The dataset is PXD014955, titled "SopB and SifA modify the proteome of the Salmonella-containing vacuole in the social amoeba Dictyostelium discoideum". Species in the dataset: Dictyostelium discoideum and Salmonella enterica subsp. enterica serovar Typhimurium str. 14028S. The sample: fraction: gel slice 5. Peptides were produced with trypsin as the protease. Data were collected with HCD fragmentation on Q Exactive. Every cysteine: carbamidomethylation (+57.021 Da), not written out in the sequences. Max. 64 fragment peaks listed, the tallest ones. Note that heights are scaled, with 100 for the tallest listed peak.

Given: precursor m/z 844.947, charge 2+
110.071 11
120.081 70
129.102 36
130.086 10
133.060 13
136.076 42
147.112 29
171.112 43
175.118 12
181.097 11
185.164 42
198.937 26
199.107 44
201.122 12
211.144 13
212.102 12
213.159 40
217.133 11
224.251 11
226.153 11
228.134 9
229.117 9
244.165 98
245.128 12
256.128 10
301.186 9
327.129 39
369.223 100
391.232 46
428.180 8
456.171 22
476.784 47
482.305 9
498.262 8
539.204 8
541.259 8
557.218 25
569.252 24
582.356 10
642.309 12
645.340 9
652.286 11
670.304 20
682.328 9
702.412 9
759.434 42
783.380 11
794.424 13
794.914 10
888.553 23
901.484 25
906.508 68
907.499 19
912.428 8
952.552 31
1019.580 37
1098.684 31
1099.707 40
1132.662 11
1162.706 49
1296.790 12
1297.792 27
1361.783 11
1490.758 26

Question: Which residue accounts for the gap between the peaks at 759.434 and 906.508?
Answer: The spacing comes out at 147.074. That corresponds to phenylalanine (F), residue mass 147.068.

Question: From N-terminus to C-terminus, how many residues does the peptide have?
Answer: Residue count: 16.

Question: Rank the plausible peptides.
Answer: TPGGDEIIFGPTIFPK
Conf.: 0.99
Next best: none in contention

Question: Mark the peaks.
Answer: imm. F 120.081, y1-H2O 129.102, y1-NH3 130.086, y1 147.112, a2 171.112, b2-H2O 181.097, b2 199.107, internal-PGG 212.102, internal-FP-CO 217.133, y2-H2O 226.153, a3 228.134, y2 244.165, internal-FP 245.128, b3 256.128, internal-PGGD 327.129, y3 391.232, b5 428.180, internal-PGGDE 456.171, b6-H2O 539.204, b6 557.218, internal-PGGDEI 569.252, a7 642.309, b7-H2O 652.286, b7 670.304, y6 702.412, y7 759.434, b8 783.380, y15 2+ 794.424, y8 906.508, y9 1019.580, y10 1132.662

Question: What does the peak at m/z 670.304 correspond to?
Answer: The peak at m/z 670.304 is assigned to b7, which represents the first 7 residues (TPGGDEI), charge 1+.

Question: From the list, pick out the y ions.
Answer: y1, y2, y3, y6, y7, y8, y9, y10 and y15.

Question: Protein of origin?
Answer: Probable cytochrome P450 524A1 (cyp524A1, Q55EK2, Dictyostelium discoideum), residues 506 to 521.